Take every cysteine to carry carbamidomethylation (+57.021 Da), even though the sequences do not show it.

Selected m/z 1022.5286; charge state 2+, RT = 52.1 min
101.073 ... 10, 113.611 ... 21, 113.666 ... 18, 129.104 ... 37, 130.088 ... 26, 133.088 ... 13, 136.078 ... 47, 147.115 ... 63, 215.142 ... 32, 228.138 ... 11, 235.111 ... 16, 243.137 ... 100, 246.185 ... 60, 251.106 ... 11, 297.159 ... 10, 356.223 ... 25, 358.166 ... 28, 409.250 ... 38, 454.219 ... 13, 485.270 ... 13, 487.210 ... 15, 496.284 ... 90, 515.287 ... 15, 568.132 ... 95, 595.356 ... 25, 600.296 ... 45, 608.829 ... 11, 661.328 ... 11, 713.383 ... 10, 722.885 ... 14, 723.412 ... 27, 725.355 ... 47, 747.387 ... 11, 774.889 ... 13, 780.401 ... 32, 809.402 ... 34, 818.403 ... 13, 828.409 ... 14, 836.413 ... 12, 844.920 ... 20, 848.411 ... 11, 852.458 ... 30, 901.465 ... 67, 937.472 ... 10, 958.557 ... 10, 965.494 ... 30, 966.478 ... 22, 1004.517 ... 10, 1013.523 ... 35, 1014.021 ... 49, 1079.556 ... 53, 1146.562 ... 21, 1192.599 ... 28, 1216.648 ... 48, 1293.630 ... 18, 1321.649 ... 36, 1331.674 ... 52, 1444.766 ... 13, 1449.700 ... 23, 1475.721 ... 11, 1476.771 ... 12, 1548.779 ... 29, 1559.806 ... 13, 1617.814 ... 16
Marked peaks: 101.073 = imm Q, 129.104 = y1-H2O, 130.088 = y1-NH3, 136.078 = imm Y, 147.115 = y1, 215.142 = a2, 228.138 = int NI, 243.137 = b2, 246.185 = y2, 251.106 = int SY, 356.223 = b3, 358.166 = int LED, 409.250 = y3, 485.270 = b4, 487.210 = int ELED, 496.284 = y4, 595.356 = y5, 600.296 = b5, 608.829 = y10++, 661.328 = b11++, 713.383 = b6, 722.885 = y12++, 723.412 = y6, 725.355 = b12++, 774.889 = b13++, 780.401 = y13++, 809.402 = b14-H2O++, 818.403 = b14++, 828.409 = b7, 836.413 = y14-NH3++, 844.920 = y14++, 852.458 = y7, 901.465 = y15++, 1013.523 = parent-H2O++, 1014.021 = parent-NH3++, 1192.599 = b10, 1216.648 = y10, 1321.649 = b11, 1331.674 = y11, 1444.766 = y12, 1449.700 = b12, 1548.779 = b13, 1559.806 = y13, 1617.814 = b14-H2O
Candidate sequences:
1. IELEDIDHNIEQVSYVK: almost certain
Precursor mass error: +13.0 ppm | Share of listed intensity explained: 76% | Bonds covered: 13 of 16 | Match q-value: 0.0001 | Observed mass: 2043.043 Da

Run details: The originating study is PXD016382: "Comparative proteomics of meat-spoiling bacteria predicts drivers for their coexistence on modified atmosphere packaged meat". Peptides were produced with trypsin as the protease. Peptides were fragmented with HCD and the spectra were recorded on Q Exactive HF-X.